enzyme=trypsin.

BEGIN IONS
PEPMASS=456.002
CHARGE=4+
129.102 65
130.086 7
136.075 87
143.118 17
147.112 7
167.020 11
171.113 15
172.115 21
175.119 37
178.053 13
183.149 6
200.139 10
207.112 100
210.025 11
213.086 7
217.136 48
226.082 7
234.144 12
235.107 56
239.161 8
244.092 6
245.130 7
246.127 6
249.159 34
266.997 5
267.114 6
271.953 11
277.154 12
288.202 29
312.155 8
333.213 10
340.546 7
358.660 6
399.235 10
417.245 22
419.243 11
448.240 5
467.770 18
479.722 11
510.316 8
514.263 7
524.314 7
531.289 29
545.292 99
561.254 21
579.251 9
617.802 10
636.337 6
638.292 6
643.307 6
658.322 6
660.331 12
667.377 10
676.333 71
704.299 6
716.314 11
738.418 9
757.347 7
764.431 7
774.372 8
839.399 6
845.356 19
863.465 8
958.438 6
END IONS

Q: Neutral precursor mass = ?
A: 1819.979 Da, where the mass equals 4 times (m/z − 1.00728).

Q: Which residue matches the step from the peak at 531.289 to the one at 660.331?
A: Gap 129.042: glutamate (E), residue mass 129.043.

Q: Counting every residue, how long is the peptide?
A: The peptide is 16 residues long.

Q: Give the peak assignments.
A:
- 175.119: y1
- 288.202: y2
- 417.245: y3
- 531.289: y4
- 660.331: y5
- 774.372: y6
- 171.113: b2
- 419.243: b8²⁺
- 467.770: b9²⁺
- 524.314: b10²⁺
- 399.235: y3-H2O
- 514.263: y4-NH3
- 643.307: y5-NH3
- 757.347: y6-NH3
- 143.118: a2
- 636.337: internal-PKPESP

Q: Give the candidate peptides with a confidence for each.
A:
1. VAKPKPESPINENEIR [secure, 99%]

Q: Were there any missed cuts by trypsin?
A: None.

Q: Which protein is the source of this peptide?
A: F17A9.19 protein (F17A9.19, Q9M8Z6), residues 7 to 22 (other genes whose proteins hold it: 5).